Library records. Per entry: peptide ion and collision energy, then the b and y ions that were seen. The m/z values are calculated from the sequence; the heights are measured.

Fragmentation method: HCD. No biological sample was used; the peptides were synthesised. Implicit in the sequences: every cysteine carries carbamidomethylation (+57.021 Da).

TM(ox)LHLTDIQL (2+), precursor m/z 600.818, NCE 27
132.102 15 y1
249.090 5 b2
260.160 14 y2
414.700 34 b7(2+)
471.242 16 b8(2+)
499.233 6 b4
535.271 13 b9(2+)
612.317 12 b5
713.365 10 b6
828.392 100 b7
941.476 93 b8
1069.535 22 b9

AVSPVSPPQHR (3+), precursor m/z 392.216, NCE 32
171.113 32 b2
175.119 27 y1
258.145 14 b3
269.148 9 y4(2+)
312.178 11 y2
317.675 52 y5(2+)
361.191 14 y6(2+)
440.236 9 y3
459.251 3 y8(2+)
502.767 2 y9(2+)
537.289 57 y4
634.342 91 y5
721.374 100 y6
820.442 30 y7

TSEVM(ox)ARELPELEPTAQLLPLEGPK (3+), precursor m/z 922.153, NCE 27
147.113 3 y1
189.087 4 b2
301.187 8 y3
318.130 3 b3
517.253 5 b9(2+)
630.300 18 b11(2+)
632.369 100 y12(2+)
640.366 58 y6
686.842 16 b12(2+)
751.364 17 b13(2+)
753.451 40 y7
866.535 29 y8
885.933 5 b16(2+)
920.414 5 b8
949.962 6 b17(2+)
994.593 21 y9
1006.504 10 b18(2+)
1033.498 53 b9
1065.630 18 y10
1166.678 9 y11
1259.594 15 b11
1263.731 64 y12
1372.678 12 b12
1392.773 8 y13
1501.720 51 b13

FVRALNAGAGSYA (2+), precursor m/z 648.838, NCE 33
247.144 4 b2
253.118 100 y2
340.150 4 y3
351.208 4 b6(2+)
386.727 7 b7(2+)
397.172 2 y4
403.245 14 b3
415.238 23 b8(2+)
450.756 17 b9(2+)
468.209 1 y5
474.282 8 b4
479.267 10 b10(2+)
522.783 6 b11(2+)
525.230 2 y6
587.366 16 b5
596.267 2 y7
701.409 30 b6
772.446 27 b7
829.468 57 b8
900.505 50 b9
957.526 45 b10
1044.558 87 b11
1050.533 6 y11
1207.622 1 b12

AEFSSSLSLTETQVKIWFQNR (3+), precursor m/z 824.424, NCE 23
175.119 6 y1
201.087 58 b2
348.155 21 b3
417.220 5 y3
435.187 9 b4
496.277 5 y7(2+)
522.219 4 b5
564.289 7 y4
609.251 3 b6
660.365 10 y10(2+)
722.336 8 b7
724.886 14 y11(2+)
750.368 15 y5
775.410 37 y12(2+)
831.952 26 y13(2+)
861.451 3 b16(2+)
863.452 10 y6
875.468 100 y14(2+)
932.010 39 y15(2+)
975.526 61 y16(2+)
991.547 7 y7
1019.042 82 y17(2+)
1062.558 90 y18(2+)
1136.092 62 y19(2+)